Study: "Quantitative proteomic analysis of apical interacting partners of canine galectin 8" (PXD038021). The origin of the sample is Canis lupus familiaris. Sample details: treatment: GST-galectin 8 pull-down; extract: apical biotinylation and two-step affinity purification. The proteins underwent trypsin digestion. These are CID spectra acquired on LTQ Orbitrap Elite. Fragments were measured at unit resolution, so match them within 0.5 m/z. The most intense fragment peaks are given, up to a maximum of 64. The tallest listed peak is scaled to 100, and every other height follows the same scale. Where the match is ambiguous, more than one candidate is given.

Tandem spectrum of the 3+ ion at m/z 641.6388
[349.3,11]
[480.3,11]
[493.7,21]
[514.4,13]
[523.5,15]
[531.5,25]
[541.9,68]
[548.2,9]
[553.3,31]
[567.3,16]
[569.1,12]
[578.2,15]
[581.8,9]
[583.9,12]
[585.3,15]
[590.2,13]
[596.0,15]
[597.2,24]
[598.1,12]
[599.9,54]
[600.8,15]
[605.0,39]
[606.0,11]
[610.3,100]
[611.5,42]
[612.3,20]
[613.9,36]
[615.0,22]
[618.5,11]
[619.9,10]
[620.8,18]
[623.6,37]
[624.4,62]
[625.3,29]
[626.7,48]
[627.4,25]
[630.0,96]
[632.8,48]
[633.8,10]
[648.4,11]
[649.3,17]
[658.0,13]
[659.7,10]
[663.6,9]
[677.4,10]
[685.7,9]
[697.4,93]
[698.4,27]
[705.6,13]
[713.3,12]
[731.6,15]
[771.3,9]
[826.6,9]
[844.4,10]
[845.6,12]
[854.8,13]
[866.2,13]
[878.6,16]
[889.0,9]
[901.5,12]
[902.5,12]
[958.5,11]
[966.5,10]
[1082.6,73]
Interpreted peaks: y6+ 610.3, y7+ or y15++ 697.4, y6+ isotope 611.5, b14-H2O++ 605.0, b14++ 613.9, y5+ 553.3, b8-NH3+ 627.4, b10+ 878.6, y11++ 523.5, y19++ 854.8, y9+ 901.5, y10+ 958.5, y8+ 844.4
Assignment: SKGSIGGGFSSGGFSGGSFSR
Confidence: 0.45
Close rivals: SKGSLGGGFSSGGFSGGSFSR (prob. 0.45)
Mass alone cannot separate the I and L versions.
Observed mass: 1921.895 Da